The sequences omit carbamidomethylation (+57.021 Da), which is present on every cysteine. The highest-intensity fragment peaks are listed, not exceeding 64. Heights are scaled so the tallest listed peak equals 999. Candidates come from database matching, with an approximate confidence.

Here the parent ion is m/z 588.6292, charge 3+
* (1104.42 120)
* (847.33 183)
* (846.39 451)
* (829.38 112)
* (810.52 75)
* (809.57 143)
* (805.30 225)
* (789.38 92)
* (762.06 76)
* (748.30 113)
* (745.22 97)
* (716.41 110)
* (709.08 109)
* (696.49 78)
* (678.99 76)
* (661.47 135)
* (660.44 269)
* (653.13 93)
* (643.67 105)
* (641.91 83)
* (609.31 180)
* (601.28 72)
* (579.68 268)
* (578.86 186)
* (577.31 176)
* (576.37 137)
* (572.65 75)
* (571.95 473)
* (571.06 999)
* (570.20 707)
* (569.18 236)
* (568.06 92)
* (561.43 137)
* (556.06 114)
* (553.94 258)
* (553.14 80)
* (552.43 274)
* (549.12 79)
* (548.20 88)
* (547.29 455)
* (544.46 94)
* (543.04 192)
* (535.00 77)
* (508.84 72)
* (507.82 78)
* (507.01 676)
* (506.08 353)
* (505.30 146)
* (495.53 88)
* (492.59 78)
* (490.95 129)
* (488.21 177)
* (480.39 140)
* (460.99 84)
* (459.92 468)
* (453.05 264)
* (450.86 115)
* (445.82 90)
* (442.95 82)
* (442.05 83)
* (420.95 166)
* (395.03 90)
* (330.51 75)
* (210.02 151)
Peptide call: SGVEEVM(ox)GLGELSALEK
Confidence: 0.99
Molecular formula: C74H126N18O29S; Calculated monoisotopic mass: 1762.8659 Da; Cleavages seen: 10 of 16; Measured neutral mass: 1762.866 Da
Ion assignments: 450.86 = b_9-H2O^2+, 459.92 = b_9^2+, 480.39 = y_9^2+, 488.21 = b_10^2+, 547.29 = y_5, 548.20 = y_5 isotope, 601.28 = b_6, 609.31 = b_12^2+, 653.13 = b_13^2+, 660.44 = y_6, 661.47 = y_6 isotope, 696.49 = y_13^2+, 748.30 = b_7, 789.38 = y_7, 805.30 = b_8, 809.57 = b_16^2+, 829.38 = y_8-NH3, 846.39 = y_8, 847.33 = y_8 isotope, 1104.42 = b_11

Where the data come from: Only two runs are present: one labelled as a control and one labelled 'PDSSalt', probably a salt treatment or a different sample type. Enzyme: trypsin. The spectra were recorded with CID fragmentation. The fragment scans are low resolution (about ±0.5 m/z).